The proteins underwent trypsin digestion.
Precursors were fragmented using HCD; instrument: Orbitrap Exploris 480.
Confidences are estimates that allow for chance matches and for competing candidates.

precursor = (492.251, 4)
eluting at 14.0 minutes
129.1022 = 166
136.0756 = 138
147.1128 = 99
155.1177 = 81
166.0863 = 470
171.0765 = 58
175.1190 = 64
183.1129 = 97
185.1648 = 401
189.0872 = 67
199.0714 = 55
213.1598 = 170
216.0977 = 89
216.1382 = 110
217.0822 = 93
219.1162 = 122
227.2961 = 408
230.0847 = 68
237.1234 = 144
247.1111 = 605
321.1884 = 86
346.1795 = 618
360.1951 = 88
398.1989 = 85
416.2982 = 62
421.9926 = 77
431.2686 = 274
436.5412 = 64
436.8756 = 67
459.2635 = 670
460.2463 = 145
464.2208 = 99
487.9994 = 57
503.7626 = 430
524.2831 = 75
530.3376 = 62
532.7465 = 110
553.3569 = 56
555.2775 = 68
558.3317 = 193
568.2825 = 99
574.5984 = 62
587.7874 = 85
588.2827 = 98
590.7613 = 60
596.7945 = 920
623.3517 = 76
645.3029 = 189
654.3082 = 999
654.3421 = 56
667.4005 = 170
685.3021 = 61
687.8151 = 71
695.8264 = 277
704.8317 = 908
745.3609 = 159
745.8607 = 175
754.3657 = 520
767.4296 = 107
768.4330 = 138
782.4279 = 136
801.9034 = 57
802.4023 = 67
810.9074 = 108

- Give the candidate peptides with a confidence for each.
  VM(+15.99)VIVTDGESHDNHRLK
Confidence: 0.99

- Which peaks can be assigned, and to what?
  129.1022 (y1-H2O) | 147.1128 (y1) | 183.1129 (b2-CH4SO) | 185.1648 (VI-CO internal) | 189.0872 (TD-CO internal) | 199.0714 (TD-H2O internal) | 213.1598 (VI internal) | 217.0822 (TD internal) | 219.1162 (a2) | 247.1111 (b2) | 346.1795 (b3) | 360.1951 (M(+15.99)VI internal) | 398.1989 (y10^3+) | 416.2982 (y3) | 431.2686 (a4) | 436.5412 (y11^3+) | 436.8756 (y11^3+ 13C) | 459.2635 (b4) | 460.2463 (y7^2+) | 487.9994 (precursor-NH3^4+) | 503.7626 (y8^2+) | 530.3376 (a5) | 553.3569 (y4) | 558.3317 (b5) | 568.2825 (y9^2+) | 587.7874 (y10-H2O^2+) | 588.2827 (y10-NH3^2+) | 596.7945 (y10^2+) | 645.3029 (y11-H2O^2+) | 654.3082 (y11^2+) | 667.4005 (y5) | 695.8264 (y12-H2O^2+) | 704.8317 (y12^2+) | 745.3609 (y13-H2O^2+) | 745.8607 (y13-H2O^2+ 13C) | 754.3657 (y13^2+) | 767.4296 (b8-CH4SO) | 782.4279 (y6) | 801.9034 (y14-H2O^2+) | 802.4023 (y14-NH3^2+) | 810.9074 (y14^2+)

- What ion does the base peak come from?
  The peak at m/z 654.3082 is y11^2+: the last 11 residues (DGESHDNHRLK), charge 2+.

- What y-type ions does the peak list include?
  y1, y3, y4, y5, y6, y7, y8, y9, y10, y11, y12, y13 and y14.

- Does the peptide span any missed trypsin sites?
  Yes, 1; the enzyme did not cut after R15.

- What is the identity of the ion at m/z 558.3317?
  The peak at m/z 558.3317 is b5: the first 5 residues (VMVIV), charge 1+.